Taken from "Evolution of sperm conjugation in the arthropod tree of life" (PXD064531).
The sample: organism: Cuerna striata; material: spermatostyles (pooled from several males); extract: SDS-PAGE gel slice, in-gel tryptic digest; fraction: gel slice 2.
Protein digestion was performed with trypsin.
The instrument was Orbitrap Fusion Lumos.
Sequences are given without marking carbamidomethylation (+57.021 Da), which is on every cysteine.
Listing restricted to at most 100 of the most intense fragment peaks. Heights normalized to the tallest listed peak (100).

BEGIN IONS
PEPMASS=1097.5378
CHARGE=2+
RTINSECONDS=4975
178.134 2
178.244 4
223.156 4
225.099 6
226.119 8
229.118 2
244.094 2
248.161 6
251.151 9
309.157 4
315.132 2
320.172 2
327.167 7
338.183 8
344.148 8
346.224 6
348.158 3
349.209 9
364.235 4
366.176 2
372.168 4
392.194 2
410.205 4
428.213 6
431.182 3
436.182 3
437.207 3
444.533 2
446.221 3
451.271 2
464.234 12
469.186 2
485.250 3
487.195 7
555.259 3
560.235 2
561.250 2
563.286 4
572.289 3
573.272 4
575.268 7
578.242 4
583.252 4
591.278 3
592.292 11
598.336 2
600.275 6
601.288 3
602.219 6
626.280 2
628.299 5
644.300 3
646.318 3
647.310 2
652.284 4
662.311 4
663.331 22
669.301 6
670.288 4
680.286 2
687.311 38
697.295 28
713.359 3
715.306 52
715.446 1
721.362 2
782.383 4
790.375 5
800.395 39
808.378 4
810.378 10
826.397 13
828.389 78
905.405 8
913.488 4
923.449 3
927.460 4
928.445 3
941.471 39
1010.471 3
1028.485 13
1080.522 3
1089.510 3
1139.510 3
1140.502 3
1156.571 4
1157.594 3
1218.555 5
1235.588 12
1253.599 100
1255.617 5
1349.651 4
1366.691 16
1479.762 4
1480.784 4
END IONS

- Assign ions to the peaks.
  248.161 y2 +TK
349.209 y3 +T
464.234 y4 +D
592.292 y5 +Q
663.331 y6 +A
826.397 y7 +Y
927.460 y8 +T
1028.485 y9 +T
1253.599 y11 +PQ
1366.691 y12 +I
1479.762 y13 +L
229.118 b2 +LD
344.148 b3 +D
578.242 b5 +FS
715.306 b6 +H
828.389 b7 +L
941.471 b8 +I
923.449 b16++
446.221 y4-H2O
575.268 y5-NH3
808.378 y7-H2O
1010.471 y9-H2O
1139.510 y10-NH3
1235.588 y11-H2O
1349.651 y12-NH3
800.395 y14-NH3++
560.235 b5-H2O
697.295 b6-H2O
810.378 b7-H2O
687.311 a6
223.156 internal-HL-CO
225.099 internal-SH
226.119 internal-PQ
244.094 internal-QD
251.151 internal-HL
309.157 internal-PQT-H2O
315.132 internal-AQD
320.172 internal-SHL-H2O
327.167 internal-PQT
338.183 internal-SHL
364.235 internal-HLI
372.168 internal-FSH
428.213 internal-PQTT
485.250 internal-FSHL
487.195 internal-DFSH
591.278 internal-PQTTY
662.311 internal-PQTTYA

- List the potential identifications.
  LDDFSHLIPQTTYAQDTTK (prob. 99%)

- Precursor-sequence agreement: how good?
  The calculated value is m/z 1097.5368, and the resulting error is +0.9 ppm.

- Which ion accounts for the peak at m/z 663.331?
  The peak at m/z 663.331 is y6: the last 6 residues (AQDTTK), charge 1+.

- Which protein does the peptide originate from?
  Uncharacterized protein (g.27100, A0A1B6GAV1, Cuerna arida), residues 498 to 516 (other genes whose proteins hold it: 1).